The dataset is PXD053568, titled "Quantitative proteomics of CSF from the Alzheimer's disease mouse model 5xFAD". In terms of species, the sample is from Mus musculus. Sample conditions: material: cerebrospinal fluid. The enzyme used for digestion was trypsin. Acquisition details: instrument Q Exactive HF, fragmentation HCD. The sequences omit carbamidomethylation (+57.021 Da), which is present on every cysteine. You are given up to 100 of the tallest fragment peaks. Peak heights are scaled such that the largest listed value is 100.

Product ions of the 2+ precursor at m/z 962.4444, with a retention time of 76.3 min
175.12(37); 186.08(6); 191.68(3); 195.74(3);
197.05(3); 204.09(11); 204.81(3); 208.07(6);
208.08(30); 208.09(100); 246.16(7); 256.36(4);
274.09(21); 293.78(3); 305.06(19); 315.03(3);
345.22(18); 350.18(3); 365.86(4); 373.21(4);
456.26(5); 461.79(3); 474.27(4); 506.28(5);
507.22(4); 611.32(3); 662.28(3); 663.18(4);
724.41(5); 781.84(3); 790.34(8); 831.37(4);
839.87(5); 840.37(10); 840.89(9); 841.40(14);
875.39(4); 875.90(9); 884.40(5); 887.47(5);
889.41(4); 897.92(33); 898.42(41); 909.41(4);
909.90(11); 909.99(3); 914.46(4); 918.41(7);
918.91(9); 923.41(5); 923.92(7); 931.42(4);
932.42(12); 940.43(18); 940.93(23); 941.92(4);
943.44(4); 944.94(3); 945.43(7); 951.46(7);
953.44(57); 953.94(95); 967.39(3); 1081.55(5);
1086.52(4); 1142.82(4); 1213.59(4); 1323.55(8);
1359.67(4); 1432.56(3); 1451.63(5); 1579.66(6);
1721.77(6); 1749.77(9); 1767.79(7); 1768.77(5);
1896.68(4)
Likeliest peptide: unidentified